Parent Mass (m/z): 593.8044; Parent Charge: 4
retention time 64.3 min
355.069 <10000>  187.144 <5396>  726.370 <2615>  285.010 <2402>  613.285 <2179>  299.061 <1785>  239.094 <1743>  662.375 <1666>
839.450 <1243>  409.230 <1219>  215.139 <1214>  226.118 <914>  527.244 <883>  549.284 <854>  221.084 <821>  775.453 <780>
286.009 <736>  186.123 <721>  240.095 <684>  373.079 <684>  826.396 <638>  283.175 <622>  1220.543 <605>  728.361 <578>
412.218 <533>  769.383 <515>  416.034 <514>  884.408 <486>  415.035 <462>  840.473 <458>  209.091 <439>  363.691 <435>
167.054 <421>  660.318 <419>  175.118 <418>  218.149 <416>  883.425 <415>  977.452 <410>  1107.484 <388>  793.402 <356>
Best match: TIIDKSSEM[Oxidation]GIENVILGM[Oxidation]PHR
How sure: 90%
Modified residues: oxidation on M9 and oxidation on M18
Formula: C100H170N28O34S2
Precursor error: +0.4 ppm
Cleavages seen: 6 of 20
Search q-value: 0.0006
Protein: 2-oxoglutarate dehydrogenase-like, mitochondrial (Ogdhl, E9Q7L0)
Location: 298-318
Protein's organism: Mus musculus
Neutral mass: 2371.188 Da
Fragment annotation: 175.12 y1, 409.23 y3, 613.29 y5, 726.37 y6, 363.69 y6^2+, 839.45 y7, 215.14 b2, 549.28 y5-64, 662.38 y6-64, 775.45 y7-64, 187.14 a2

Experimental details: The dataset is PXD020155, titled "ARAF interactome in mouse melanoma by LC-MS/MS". The sample originates from Mus musculus. Conditions of this sample: strain: NRAS-mutated mouse melanoma cells; material: cultured melanoma cells; medium: HAM F-12 with 10% fetal bovine serum; extract: anti-ARAF immunoprecipitation, on-bead tryptic digest. Proteolysis: trypsin. Setup: Q Exactive HF-X, HCD.